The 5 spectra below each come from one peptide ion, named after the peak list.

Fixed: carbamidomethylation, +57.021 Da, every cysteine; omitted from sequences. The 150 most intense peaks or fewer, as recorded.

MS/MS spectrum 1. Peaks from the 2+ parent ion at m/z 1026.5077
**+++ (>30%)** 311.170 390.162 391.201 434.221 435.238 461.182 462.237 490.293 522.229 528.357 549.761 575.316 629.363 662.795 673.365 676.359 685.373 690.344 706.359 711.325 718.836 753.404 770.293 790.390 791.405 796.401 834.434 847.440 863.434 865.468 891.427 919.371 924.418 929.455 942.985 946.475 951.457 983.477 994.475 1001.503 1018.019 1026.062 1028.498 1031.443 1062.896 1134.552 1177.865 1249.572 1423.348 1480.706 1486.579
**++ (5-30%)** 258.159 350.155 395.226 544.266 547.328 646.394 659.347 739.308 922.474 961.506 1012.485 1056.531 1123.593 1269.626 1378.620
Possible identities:
1) ANYLIVEDAICNELGTTR: 0.90
Share of listed intensity explained: 12% | Measured neutral mass: 2051.001 Da
Ion assignments: 258.159 is y2-H2O | 462.237 is b4 | 575.316 is b5 | 676.359 is y6 | 790.390 is y7 | 1134.552 is y10 | 1249.572 is y11 | 1378.620 is y12

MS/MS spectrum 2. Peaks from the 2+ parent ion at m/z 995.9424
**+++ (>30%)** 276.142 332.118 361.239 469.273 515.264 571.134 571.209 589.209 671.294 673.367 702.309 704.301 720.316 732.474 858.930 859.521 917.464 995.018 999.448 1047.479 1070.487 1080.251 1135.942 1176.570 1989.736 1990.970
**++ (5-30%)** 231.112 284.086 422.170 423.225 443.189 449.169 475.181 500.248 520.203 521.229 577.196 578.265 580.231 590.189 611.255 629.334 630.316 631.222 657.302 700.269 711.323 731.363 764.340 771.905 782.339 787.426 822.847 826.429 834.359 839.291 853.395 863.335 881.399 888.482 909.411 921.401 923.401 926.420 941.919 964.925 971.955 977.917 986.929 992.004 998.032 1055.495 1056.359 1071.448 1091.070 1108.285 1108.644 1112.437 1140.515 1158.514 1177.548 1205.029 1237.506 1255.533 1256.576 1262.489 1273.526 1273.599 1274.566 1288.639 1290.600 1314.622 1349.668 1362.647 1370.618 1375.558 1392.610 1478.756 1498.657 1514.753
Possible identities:
1) EFTDNINSAFEQGDFEK: 0.90
Share of listed intensity explained: 14% | Measured neutral mass: 1989.870 Da
Ion assignments: 423.225 is y3 | 475.181 is b4-H2O | 521.229 is y4-NH3 | 702.309 is b6-H2O | 720.316 is b6 | 834.359 is b7 | 921.401 is b8 | 986.929 is precursor-H2O++ | 999.448 is y8 | 1070.487 is y9 | 1498.657 is y13

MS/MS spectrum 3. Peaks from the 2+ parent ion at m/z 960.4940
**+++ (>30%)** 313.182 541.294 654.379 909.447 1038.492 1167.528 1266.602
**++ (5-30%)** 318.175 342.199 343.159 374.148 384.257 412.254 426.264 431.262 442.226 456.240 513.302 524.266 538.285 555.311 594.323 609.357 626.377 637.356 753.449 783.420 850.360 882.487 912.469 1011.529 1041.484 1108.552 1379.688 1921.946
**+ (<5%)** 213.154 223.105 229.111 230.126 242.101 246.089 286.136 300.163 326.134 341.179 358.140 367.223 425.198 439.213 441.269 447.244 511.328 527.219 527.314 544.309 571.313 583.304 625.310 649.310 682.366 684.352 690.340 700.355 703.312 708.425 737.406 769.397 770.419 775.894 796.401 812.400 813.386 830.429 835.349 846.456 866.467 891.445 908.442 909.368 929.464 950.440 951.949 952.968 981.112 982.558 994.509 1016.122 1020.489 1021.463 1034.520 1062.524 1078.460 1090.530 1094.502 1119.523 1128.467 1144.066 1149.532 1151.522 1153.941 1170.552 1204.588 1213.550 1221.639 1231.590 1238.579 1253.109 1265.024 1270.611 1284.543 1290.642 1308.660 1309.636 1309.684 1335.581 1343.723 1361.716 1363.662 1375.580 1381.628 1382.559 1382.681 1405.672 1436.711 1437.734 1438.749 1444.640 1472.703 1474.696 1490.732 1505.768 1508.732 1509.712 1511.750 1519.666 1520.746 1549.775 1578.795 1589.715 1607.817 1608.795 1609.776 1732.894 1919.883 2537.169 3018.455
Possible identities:
1) VVNVEIVEEPMSYIGGGK: 0.99
Share of listed intensity explained: 69% | Measured neutral mass: 1918.973 Da
Ion assignments: 300.163 is y4-H2O | 313.182 is b3 | 318.175 is y4 | 342.199 is internal VEI | 343.159 is internal NVE | 358.140 is internal EPM | 384.257 is a4 | 412.254 is b4 | 431.262 is y5 | 441.269 is internal VEIV | 442.226 is internal VNVE | 456.240 is internal NVEI | 513.302 is a5 | 524.266 is b5-NH3 | 541.294 is b5 | 594.323 is y6 | 637.356 is b6-NH3 | 654.379 is b6 | 690.340 is y13++ | 753.449 is b7 | 812.400 is y8 | 882.487 is b8 | 891.445 is y9-H2O | 909.447 is y9 | 994.509 is b9-NH3 | 1011.529 is b9 | 1020.489 is y10-H2O | 1021.463 is y10-NH3 | 1038.492 is y10 | 1149.532 is y11-H2O | 1167.528 is y11 | 1266.602 is y12 | 1308.660 is b12-H2O | 1309.636 is b12-NH3 | 1379.688 is y13 | 1472.703 is b13-NH3 | 1490.732 is y14-H2O | 1508.732 is y14 | 1607.817 is y15

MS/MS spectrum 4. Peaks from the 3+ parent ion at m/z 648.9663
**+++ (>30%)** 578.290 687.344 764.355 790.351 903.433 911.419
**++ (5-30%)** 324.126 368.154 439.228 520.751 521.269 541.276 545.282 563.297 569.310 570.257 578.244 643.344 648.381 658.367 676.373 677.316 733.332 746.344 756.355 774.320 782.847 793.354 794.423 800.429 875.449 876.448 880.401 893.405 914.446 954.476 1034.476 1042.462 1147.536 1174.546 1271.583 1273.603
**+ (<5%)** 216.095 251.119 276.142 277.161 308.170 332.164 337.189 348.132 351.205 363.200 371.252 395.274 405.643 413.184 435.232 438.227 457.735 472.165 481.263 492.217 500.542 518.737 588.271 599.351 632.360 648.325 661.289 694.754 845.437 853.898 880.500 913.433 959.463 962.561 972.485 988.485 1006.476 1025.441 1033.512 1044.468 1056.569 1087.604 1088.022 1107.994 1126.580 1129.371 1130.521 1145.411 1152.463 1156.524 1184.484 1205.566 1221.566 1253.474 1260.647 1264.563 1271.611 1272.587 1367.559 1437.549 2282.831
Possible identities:
1) GHEVFYGIMFDAGSTGTR: 0.99
Share of listed intensity explained: 46% | Measured neutral mass: 1943.877 Da
Ion assignments: 324.126 is b3 | 521.269 is y5 | 578.290 is y6 | 733.332 is b6 | 746.344 is y8-H2O | 764.355 is y8 | 790.351 is b7 | 893.405 is y9-H2O | 903.433 is b8 | 911.419 is y9 | 1006.476 is a9 | 1025.441 is y10-NH3 | 1034.476 is b9 | 1042.462 is y10

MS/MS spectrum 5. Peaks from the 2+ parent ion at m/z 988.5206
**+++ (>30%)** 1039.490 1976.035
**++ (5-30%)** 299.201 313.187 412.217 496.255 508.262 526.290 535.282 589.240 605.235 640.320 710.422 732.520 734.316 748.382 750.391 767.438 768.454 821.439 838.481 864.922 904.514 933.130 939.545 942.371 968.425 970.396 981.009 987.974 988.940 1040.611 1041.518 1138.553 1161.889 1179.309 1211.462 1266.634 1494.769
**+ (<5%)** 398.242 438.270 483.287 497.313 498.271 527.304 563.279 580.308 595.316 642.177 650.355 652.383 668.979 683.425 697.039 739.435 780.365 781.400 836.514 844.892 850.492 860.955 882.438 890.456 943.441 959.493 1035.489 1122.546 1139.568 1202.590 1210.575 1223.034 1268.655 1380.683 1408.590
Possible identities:
1) VVNVANLGAVPSSQDNVHR: 0.90
Share of listed intensity explained: 42% | Measured neutral mass: 1975.027 Da
Ion assignments: 313.187 is b3 | 398.242 is internal VANL | 483.287 is b5 | 508.262 is y4-NH3 | 580.308 is b6-NH3 | 640.320 is y5 | 710.422 is b7 | 767.438 is b8 | 821.439 is b9-NH3 | 838.481 is b9 | 1039.490 is y9 | 1138.553 is y10 | 1266.634 is y12 | 1976.035 is precursor

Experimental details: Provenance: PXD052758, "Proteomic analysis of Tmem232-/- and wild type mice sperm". Source species: Mus musculus. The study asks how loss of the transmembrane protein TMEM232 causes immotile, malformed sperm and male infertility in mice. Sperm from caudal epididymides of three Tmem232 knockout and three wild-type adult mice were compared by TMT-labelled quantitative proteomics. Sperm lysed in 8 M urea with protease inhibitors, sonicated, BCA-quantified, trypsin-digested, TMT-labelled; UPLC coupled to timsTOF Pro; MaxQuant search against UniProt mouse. Proteins were proteolysed with trypsin. Acquisition instrument: timsTOF Pro. Charge deconvolution was applied to those fragments whose charge was readable.